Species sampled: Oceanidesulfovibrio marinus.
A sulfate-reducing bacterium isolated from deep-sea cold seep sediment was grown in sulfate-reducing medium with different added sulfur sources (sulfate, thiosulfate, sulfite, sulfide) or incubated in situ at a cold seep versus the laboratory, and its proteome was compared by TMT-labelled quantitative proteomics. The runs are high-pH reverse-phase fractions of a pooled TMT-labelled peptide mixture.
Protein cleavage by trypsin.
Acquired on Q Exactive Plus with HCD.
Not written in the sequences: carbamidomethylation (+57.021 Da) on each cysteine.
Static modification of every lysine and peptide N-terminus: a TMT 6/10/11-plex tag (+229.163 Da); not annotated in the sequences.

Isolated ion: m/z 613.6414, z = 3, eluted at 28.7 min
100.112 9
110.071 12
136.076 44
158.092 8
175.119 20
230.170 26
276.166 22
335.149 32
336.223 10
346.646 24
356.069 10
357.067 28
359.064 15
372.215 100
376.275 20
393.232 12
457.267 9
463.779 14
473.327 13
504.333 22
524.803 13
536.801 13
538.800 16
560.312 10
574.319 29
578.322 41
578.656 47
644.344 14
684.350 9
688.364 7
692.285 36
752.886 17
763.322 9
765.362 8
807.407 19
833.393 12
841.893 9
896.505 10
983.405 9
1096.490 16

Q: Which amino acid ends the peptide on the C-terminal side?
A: R, that is, arginine.

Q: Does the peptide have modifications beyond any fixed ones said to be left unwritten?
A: Modifications to report: none.

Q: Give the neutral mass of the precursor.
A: 1837.902 Da, calculated as (m/z − 1.00728) × 3.

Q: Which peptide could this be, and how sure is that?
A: {"LREDIGYAPMECR": 0.99}

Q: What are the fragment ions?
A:
136.076: imm Y
158.092: y_1-NH3
175.119: y_1
230.170: cleaved tag
335.149: y_2
346.646: y_5^2+
372.215: b_4^2+
457.267: b_6^2+
538.800: b_7^2+
574.319: b_8^2+
688.364: b_10^2+
692.285: y_5
752.886: b_11^2+
763.322: y_6
896.505: b_6-NH3
983.405: y_8
1096.490: y_9

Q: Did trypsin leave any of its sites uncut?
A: Yes; the enzyme missed 1, after R2.

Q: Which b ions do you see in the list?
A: b4, b6, b7, b8, b10 and b11.

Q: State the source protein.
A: DNA polymerase III subunit gamma/tau (dnaX, A0ABX6NKG0), residues 106 to 118.

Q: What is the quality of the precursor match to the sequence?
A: Calculation gives m/z 613.6412, hence an error of +0.3 ppm.